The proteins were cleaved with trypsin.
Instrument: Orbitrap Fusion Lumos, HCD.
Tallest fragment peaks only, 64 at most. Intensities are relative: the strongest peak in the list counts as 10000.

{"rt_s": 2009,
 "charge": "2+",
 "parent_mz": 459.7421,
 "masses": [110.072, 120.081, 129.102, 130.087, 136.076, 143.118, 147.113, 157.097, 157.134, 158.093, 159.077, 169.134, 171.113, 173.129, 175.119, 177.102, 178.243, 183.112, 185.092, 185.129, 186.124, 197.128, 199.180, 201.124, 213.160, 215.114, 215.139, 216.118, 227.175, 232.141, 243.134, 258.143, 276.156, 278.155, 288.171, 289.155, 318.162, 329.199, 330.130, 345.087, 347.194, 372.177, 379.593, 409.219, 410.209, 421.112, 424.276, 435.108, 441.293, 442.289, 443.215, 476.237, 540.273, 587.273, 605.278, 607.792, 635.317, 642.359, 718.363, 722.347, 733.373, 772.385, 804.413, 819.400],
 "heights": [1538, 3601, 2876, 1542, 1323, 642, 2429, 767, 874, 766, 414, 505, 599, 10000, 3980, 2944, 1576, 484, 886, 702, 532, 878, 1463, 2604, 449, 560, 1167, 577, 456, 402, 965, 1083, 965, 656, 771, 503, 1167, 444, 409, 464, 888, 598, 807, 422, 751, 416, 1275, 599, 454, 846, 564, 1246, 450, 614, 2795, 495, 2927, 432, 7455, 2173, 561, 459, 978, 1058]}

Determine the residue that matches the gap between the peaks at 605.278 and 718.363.
The two peaks differ by 113.085; this matches leucine or isoleucine (L/I), residue mass 113.084.

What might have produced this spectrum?
SLLEEAEK
Confidence: confident, 99%

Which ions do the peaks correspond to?
129.102 y1-H2O
130.087 y1-NH3
147.113 y1
173.129 a2
183.112 b2-H2O
201.124 b2
258.143 y2-H2O
276.156 y2
330.130 internal EEA
347.194 y3
372.177 internal LEE
443.215 internal LEEA
476.237 y4
587.273 y5-H2O
605.278 y5
718.363 y6